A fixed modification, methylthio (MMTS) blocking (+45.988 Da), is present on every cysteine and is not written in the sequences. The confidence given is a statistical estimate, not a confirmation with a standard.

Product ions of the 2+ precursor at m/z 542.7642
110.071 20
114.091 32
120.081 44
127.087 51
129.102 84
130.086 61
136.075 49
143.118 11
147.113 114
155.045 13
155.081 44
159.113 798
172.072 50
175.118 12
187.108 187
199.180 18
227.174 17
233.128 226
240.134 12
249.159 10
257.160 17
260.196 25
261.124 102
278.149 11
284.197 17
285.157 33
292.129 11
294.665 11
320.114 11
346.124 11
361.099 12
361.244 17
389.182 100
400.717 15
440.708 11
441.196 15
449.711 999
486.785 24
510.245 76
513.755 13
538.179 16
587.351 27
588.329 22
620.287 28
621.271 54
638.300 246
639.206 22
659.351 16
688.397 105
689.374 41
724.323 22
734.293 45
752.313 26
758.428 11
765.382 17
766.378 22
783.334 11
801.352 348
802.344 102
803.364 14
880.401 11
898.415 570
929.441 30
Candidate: SVPYQCTLK, secure
PTMs: only the fixed ones
Cleavages seen: 6 of 8
Source protein: Sarcosine dehydrogenase, mitochondrial (Sardh, Q64380)
Protein positions: 39-47
Taxon: Rattus norvegicus
Residues the ladder does not order: S1-V2, P3-Y4
Annotated peaks: [(449.711, "y(7)^2"), (159.113, "a(2)"), (898.415, "y(7)"), (638.300, "y(5)"), (233.128, "internal PY-28"), (187.108, "b(2)"), (147.113, "y(1)"), (261.124, "internal PY"), (389.182, "internal PYQ"), (129.102, "y(1)-18"), (510.245, "y(4)"), (130.086, "y(1)-17"), (621.271, "y(5)-17"), (136.075, "imm. Y"), (620.287, "y(5)-18"), (752.313, "internal PYQCTL"), (260.196, "y(2)"), (361.244, "y(3)"), (538.179, "internal PYQC"), (441.196, "y(7)-17^2"), (880.401, "y(7)-18"), (440.708, "y(7)-18^2"), (292.129, "internal YQ")]

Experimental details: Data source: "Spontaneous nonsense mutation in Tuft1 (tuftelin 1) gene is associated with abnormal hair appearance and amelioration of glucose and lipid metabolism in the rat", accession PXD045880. The sample comes from Rattus norvegicus. Sample conditions: strain: BXH6 recombinant inbred; material: liver; genotype: Tuft1 nonsense mutant. The enzyme used for digestion was trypsin. MS instrument: Orbitrap Exploris 480 | fragmentation: HCD.